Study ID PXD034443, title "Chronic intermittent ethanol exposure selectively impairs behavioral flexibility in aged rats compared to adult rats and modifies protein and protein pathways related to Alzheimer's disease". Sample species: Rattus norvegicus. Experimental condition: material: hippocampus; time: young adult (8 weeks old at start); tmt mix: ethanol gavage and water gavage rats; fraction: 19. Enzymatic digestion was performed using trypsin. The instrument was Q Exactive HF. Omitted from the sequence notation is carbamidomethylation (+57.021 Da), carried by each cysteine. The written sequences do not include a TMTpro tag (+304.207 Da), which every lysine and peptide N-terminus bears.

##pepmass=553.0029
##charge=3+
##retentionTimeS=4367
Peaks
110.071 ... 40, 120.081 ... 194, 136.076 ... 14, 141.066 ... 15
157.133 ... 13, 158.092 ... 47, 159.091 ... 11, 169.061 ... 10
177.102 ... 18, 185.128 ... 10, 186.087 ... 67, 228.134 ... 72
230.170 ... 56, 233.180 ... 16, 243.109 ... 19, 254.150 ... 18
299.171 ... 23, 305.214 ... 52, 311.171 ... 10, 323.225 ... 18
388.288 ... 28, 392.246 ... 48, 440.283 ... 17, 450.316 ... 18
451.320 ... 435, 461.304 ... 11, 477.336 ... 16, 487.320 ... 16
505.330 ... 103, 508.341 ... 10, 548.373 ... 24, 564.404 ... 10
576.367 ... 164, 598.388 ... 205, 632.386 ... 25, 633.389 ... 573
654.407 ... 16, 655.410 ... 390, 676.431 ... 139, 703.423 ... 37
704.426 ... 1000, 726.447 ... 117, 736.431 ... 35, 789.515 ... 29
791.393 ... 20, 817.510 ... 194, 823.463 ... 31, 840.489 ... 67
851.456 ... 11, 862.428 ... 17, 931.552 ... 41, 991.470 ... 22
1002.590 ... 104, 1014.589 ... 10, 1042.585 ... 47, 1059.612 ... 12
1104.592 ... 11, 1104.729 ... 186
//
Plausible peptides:
- SLAGALNAGFK [99%]
Modifications: only the fixed ones
Elemental formula: C63[13C]14H127N15[15N]4O20
Calculated monoisotopic mass: 1655.9856 Da
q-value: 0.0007
Organism: Rattus norvegicus
Termini: one end was not made by the enzyme
Order taken from the database: none
Fragment assignments: 120.081 F immonium; 157.133 internal-LA-CO; 158.092 internal-NA-CO; 185.128 internal-LA; 186.087 internal-NA; 228.134 internal-LN; 243.109 internal-NAG; 299.171 internal-ALN; 305.214 whole tag; 392.246 b1; 451.320 y1; 477.336 a2; 487.320 b2-H2O; 505.330 b2; 548.373 a3; 576.367 b3; 598.388 y2; 633.389 b4; 655.410 y3; 676.431 a5; 704.426 b5; 726.447 y4; 789.515 a6; 817.510 b6; 823.463 y5-NH3; 840.489 y5; 931.552 b7; 1002.590 b8; 1042.585 b9-NH3; 1059.612 b9